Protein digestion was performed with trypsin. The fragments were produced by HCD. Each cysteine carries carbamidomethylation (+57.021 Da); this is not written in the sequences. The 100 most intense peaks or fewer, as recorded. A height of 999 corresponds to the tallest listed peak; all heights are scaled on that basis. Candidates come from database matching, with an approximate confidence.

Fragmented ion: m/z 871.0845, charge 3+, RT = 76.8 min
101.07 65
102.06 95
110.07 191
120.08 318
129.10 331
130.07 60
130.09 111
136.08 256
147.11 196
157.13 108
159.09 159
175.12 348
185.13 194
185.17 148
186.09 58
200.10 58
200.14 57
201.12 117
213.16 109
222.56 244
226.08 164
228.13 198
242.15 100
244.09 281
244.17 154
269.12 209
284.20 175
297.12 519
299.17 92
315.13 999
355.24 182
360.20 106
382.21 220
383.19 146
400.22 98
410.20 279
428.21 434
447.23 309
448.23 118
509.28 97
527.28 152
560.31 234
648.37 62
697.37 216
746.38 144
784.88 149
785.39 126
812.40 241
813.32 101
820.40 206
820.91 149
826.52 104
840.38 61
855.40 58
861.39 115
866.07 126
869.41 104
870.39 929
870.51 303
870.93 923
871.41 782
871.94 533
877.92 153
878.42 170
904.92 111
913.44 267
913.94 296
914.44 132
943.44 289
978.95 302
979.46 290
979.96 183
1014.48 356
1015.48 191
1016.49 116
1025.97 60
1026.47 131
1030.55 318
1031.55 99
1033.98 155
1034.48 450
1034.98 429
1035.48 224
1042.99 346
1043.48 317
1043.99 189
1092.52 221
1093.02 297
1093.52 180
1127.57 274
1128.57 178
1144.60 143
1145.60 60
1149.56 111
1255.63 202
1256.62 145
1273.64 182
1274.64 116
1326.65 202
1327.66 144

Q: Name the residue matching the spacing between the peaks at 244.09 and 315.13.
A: The spacing of 71.04 matches alanine (A), whose residue mass is 71.04.

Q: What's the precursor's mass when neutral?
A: Computed: 2610.232 Da. Method: (m/z − 1.00728) × 3.

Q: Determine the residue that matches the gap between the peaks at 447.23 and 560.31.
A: The difference is 113.08, which corresponds to leucine or isoleucine (L/I), residue mass 113.08.

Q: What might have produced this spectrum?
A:
#1 ENALVQMADANQAQLAMN[+0.9840]HLSGQR 99%

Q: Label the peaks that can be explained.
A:
315.13,b3
297.12,b3-H2O
1034.48,y19-NH3++
428.21,b4
1034.98,y19-NH3++ M+1
1014.48,y9
175.12,y1
1042.99,y19++
1043.48,y19++ M+1
447.23,y4
978.95,y18++
1093.02,y20++ M+1
913.94,y17++ M+1
979.46,y18++ M+1
943.44,y8
244.09,b2
410.20,b4-H2O
1127.57,y10
913.44,y17++
812.40,y7
560.31,y5
1035.48,y19-NH3++ M+2
1092.52,y20++
697.37,y6
820.40,y15++
1255.63,y11
1326.65,y12
228.13,VQ internal
185.13,AL internal
110.07,immonium H
1015.48,y9 M+1
1043.99,y19++ M+2
979.96,y18++ M+2
1093.52,y20++ M+2
1128.57,y10 M+1
284.20,ALV internal
878.42,y16++ M+1
226.08,b2-H2O
1033.98,y19-H2O++
877.92,y16++
527.28,b5
820.91,y15++ M+1
784.88,y14++
185.17,LV-CO internal
1327.66,y12 M+1
914.44,y17++ M+2
1026.47,b19++
785.39,y14++ M+1
448.23,y4 M+1
201.12,LS internal
1016.49,y9 M+2
904.92,y17-NH3++
213.16,LV internal
157.13,AL-CO internal
360.20,y3
869.41,y16-NH3++
242.15,QL internal
400.22,a4
509.28,b5-H2O
102.06,a1
299.17,NAL internal
101.07,immonium Q
200.10,QA internal
186.09,NA internal
200.14,VQ-CO internal

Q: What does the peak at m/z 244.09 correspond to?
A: The peak at m/z 244.09 comes from b2, that is, the first 2 residues (EN), charge 1+.